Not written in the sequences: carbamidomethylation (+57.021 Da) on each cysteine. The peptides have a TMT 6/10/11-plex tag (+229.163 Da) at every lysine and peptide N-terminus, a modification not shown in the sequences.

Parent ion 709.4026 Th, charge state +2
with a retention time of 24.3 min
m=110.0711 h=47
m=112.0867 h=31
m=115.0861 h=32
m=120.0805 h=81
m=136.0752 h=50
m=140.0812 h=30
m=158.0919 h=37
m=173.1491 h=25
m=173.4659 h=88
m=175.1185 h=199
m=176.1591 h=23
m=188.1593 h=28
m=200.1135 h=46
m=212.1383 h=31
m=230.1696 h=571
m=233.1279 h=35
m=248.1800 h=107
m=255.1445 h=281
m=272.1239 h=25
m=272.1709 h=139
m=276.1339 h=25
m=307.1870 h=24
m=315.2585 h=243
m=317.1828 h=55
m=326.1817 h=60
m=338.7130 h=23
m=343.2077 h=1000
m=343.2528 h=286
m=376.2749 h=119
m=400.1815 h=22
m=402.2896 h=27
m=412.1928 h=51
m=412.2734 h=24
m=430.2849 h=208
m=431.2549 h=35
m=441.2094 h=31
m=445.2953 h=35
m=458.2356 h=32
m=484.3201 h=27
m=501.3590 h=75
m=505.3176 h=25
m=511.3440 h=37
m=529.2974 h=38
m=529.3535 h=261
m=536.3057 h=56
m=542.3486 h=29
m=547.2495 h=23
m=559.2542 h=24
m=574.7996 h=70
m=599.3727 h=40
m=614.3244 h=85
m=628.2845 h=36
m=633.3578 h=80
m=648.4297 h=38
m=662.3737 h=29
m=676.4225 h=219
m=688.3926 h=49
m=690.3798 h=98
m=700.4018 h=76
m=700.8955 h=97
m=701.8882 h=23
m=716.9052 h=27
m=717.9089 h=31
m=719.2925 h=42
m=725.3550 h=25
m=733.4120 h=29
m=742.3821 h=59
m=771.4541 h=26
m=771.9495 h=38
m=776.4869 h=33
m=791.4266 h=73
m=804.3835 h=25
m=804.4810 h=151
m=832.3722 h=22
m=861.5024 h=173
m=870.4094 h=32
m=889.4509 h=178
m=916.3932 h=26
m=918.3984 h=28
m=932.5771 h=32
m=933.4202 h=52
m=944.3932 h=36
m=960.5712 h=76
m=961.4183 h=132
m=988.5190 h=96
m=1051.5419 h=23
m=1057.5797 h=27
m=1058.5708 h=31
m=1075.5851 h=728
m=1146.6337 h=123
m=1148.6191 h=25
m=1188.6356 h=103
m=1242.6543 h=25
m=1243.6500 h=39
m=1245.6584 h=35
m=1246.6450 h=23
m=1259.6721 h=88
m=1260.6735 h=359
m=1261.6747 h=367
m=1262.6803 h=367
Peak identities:
  343.2077 y3
  230.1696 whole tag
  343.2528 b1
  255.1445 y2-NH3
  529.3535 b3
  315.2585 a1
  676.4225 b4
  430.2849 b2
  175.1185 y1
  889.4509 y8
  861.5024 b6
  804.4810 b5
  272.1709 y2
  1146.6337 b9
  700.8955 prec-NH3²⁺
  988.5190 y9
  614.3244 y6
  120.0805 F immonium
  700.4018 prec-H2O²⁺
  960.5712 b7
  501.3590 a3
  326.1817 y3-NH3
  742.3821 y7
  648.4297 a4
  511.3440 b3-H2O
  158.0919 y1-NH3
  776.4869 a5
  458.2356 y4
  932.5771 a7
  1058.5708 b8-NH3
  441.2094 y4-NH3
  112.0867 R-NH3 immonium
  1057.5797 b8-H2O
  402.2896 a2
  276.1339 internal FQ
  272.1239 internal GVD
  725.3550 y7-NH3
  412.2734 b2-H2O
  400.1815 internal QGVD
Best candidate: ISVFQGVDAPR 99%
Modified residues: only the fixed ones | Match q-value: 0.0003 | Species: Chaetomium thermophilum | Stretches of unproven order: none

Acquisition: The sample was taken from Thermochaetoides thermophila. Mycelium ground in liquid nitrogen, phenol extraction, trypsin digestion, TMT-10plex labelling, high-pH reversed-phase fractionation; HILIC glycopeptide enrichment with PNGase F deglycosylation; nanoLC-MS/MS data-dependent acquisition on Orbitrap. The proteins had been digested by trypsin. Note that the data were acquired on Q Exactive Plus with HCD fragmentation.